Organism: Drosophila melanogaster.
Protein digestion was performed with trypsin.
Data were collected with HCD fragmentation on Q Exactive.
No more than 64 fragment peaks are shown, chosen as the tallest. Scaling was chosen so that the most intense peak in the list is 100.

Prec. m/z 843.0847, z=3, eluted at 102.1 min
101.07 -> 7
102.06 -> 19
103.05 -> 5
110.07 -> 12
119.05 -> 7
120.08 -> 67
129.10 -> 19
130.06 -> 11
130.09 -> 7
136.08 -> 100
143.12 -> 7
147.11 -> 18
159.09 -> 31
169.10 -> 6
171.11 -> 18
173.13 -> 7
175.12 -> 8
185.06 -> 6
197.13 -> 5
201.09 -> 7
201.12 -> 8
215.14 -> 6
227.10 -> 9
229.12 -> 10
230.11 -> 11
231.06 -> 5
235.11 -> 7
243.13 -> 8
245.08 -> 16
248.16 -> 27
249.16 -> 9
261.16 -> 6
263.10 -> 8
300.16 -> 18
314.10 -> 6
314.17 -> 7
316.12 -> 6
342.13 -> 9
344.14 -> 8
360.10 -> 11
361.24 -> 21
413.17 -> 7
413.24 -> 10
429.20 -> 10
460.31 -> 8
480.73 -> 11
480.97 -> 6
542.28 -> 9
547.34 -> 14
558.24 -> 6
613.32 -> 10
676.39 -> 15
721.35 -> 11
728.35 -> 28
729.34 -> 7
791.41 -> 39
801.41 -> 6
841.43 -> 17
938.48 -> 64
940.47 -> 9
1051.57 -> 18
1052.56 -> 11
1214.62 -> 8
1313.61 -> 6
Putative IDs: {"VAELEADILDDEYLFDESVLTK": "near certain, 99%"}
Molecular formula: C113H175N23O42; Calculated mass: 2526.2265 Da; Bond coverage: 17 of 21; Organism: Drosophila melanogaster; Observed mass: 2526.232 Da; Stretches of unproven order: V1-A2, L9-E12
Peak identities:
101.07 -> 7 "none"
102.06 -> 19 "immonium E"
103.05 -> 5 "none"
110.07 -> 12 "none"
119.05 -> 7 "none"
120.08 -> 67 "immonium F"
129.10 -> 19 "y1-H2O"
130.06 -> 11 "none"
130.09 -> 7 "y1-NH3"
136.08 -> 100 "immonium Y"
143.12 -> 7 "a2"
147.11 -> 18 "y1"
159.09 -> 31 "none"
169.10 -> 6 "none"
171.11 -> 18 "b2"
173.13 -> 7 "none"
175.12 -> 8 "none"
185.06 -> 6 "none"
197.13 -> 5 "LT-H2O internal"
201.09 -> 7 "AE internal"
201.12 -> 8 "DI-CO internal"
215.14 -> 6 "LT internal"
227.10 -> 9 "none"
229.12 -> 10 "DI internal"
230.11 -> 11 "none"
231.06 -> 5 "DD internal"
235.11 -> 7 "FD-CO internal"
243.13 -> 8 "EL internal"
245.08 -> 16 "DE internal"
248.16 -> 27 "y2"
249.16 -> 9 "none"
261.16 -> 6 "LF internal"
263.10 -> 8 "FD internal"
300.16 -> 18 "b3"
314.10 -> 6 "none"
314.17 -> 7 "AEL internal"
316.12 -> 6 "EAD internal"
342.13 -> 9 "none"
344.14 -> 8 "LDD internal"
360.10 -> 11 "DDE internal"
361.24 -> 21 "y3"
413.17 -> 7 "none"
413.24 -> 10 "b4"
429.20 -> 10 "LEAD internal"
460.31 -> 8 "y4"
480.73 -> 11 "none"
480.97 -> 6 "none"
542.28 -> 9 "b5"
547.34 -> 14 "y5"
558.24 -> 6 "none"
613.32 -> 10 "b6"
676.39 -> 15 "y6"
721.35 -> 11 "y12-NH3++"
728.35 -> 28 "b7"
729.34 -> 7 "none"
791.41 -> 39 "y7"
801.41 -> 6 "none"
841.43 -> 17 "b8"
938.48 -> 64 "y8"
940.47 -> 9 "none"
1051.57 -> 18 "y9"
1052.56 -> 11 "none"
1214.62 -> 8 "y10"
1313.61 -> 6 "b12"